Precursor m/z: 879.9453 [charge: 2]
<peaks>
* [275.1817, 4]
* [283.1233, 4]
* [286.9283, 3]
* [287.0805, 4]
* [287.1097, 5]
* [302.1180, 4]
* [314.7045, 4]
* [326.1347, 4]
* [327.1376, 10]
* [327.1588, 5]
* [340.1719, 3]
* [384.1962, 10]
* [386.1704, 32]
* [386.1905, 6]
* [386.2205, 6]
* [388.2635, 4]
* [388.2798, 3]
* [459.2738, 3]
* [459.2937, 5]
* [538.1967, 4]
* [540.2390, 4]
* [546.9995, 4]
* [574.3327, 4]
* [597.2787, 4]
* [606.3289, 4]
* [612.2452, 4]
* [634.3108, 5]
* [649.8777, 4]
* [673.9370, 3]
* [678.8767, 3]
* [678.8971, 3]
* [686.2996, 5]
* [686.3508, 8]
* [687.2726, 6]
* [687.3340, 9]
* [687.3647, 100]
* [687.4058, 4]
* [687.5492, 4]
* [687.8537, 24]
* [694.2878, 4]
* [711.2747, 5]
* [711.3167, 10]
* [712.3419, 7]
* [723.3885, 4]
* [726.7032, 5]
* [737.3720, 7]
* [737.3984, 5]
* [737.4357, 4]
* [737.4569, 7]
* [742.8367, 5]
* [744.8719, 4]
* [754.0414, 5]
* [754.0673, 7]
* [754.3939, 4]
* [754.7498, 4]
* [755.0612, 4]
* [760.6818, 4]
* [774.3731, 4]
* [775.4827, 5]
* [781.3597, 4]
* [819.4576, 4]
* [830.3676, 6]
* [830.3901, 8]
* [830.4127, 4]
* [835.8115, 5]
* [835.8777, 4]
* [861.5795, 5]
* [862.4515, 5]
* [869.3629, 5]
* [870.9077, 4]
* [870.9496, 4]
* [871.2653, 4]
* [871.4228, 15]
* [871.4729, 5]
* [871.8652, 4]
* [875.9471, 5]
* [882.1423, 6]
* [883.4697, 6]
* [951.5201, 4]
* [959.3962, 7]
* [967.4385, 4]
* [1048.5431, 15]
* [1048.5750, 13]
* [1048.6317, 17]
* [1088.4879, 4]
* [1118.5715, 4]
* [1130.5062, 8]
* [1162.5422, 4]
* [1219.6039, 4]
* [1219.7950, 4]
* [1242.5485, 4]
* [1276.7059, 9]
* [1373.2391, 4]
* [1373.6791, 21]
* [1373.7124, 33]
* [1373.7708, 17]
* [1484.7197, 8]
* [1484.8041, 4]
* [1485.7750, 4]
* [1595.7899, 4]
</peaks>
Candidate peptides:
#1 VGGGDPGGNPTLYDAIQK, 0.99
Formula: C76H119N21O27
Monoisotopic mass: 1757.8584 Da
Bonds covered: 11 of 17
From protein: Probable transcriptional regulatory protein MSMEG_2940/MSMEI_2866 (MSMEG_2940, A0QWH1)
Taxon: Mycolicibacterium smegmatis
Matched peaks: 386.1704 = b5, 388.2635 = y3, 459.2937 = y4, 540.2390 = b7, 574.3327 = y5, 687.3647 = y13^2, 694.2878 = b9-17, 711.3167 = b9, 737.3720 = y6, 744.8719 = y14^2, 830.4127 = y17^2, 870.9496 = precursor-18^2, 871.4228 = precursor-17^2, 951.5201 = y8, 1048.5750 = y9, 1373.7124 = y13, 1484.7197 = b16

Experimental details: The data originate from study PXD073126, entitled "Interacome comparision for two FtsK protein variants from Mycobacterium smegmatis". The sample is from Mycolicibacterium smegmatis MKD8. Experimental condition: material: cell lysate; genotype: N-terminally truncated FtsK-HaloTag (sFtsK-HT); time: exponential phase (OD600 about 0.8); extract: HaloTag affinity pull-down, on-bead tryptic digest. The peptides come from proteins digested with trypsin. Analysis was carried out on Synapt XS.